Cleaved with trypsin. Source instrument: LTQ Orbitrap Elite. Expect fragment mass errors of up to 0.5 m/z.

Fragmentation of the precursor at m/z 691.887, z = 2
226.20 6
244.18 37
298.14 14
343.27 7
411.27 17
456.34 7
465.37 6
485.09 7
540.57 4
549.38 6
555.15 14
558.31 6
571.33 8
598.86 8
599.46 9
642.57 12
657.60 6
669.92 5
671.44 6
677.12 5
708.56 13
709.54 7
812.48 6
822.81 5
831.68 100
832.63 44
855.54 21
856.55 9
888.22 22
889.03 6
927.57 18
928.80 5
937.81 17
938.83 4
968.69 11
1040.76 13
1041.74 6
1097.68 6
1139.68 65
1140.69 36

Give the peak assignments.
244.18 y2; 343.27 y3; 456.34 y4; 571.33 y5; 708.56 y6; 855.54 y7; 968.69 y8; 485.09 y8++; 1097.68 y9; 549.38 y9++; 598.86 y10++; 642.57 y11++; 812.48 b7; 927.57 b8; 1040.76 b9; 1139.68 b10; 226.20 y2-H2O; 709.54 y6 13C; 856.55 y7 13C; 1041.74 b9 13C; 1140.69 b10 13C

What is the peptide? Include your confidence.
VSVELFHDIVPK
P(correct): 0.99
Also possible: -

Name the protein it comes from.
Peptidyl-prolyl cis-trans isomerase (Tb07.28B13.640, Q57WF8), residues 45 to 56.

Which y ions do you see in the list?
y2, y3, y4, y5, y6, y7, y8, y9, y10 and y11.